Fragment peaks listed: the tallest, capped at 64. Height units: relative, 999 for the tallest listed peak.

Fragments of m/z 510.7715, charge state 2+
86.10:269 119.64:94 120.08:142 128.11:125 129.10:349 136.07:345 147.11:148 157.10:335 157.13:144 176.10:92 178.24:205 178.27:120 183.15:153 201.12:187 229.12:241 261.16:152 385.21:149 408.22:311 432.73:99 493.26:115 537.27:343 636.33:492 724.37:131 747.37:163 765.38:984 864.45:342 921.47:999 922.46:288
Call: VGVEVEFGGK
How sure: confident
Also possible: -
Chemical formula: C46H73N11O15; Monoisotopic mass: 1019.5288 Da; Bonds covered: 8 of 9; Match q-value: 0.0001; Order taken from the database: none
Fragment annotation: 120.08: immonium F, 129.10: a2, 147.11: y1, 157.10: b2, 201.12: internal-VE-28, 229.12: internal-VE, 261.16: y3, 385.21: b4, 408.22: y4, 432.73: y8^2+, 537.27: y5, 636.33: y6, 747.37: y7-18, 765.38: y7, 864.45: y8, 921.47: y9

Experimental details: The enzyme used for digestion was trypsin. Acquired with HCD fragmentation.